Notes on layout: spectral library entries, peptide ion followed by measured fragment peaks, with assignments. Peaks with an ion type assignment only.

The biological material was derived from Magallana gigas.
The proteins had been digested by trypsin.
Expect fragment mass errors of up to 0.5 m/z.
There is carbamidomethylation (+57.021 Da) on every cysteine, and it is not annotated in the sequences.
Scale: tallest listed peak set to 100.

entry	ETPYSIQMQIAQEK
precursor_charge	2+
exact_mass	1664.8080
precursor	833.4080
      质荷比      相对强度        归属
   404.30         3       y3+
   473.17         3   b4-H2O+
   475.28         8       y4+
   588.36         6       y5+
   589.32         2   y5+ M+1
   673.35         4   b6-H2O+
   691.33         2       b6+
   716.42         6       y6+
   717.47         2   y6+ M+1
   718.57       100     y12++
   801.49         3   b7-H2O+
   847.44         9       y7+
   848.42         3   y7+ M+1
   932.36         3   b8-H2O+
   950.44         2       b8+
   958.46         3   y8-NH3+
   975.47        22       y8+
   976.43         8   y8+ M+1
  1088.56         6       y9+
  1089.60         2   y9+ M+1
  1173.50         4  b10-H2O+
  1175.56         8      y10+
  1176.56         3  y10+ M+1
  1191.51         3      b10+
  1192.53         2  b10+ M+1
  1244.52         3  b11-H2O+
  1262.56         3      b11+
  1390.65         1      b12+
  1391.67         2  b12+ M+1
$$$$
Confidence in the match: 99%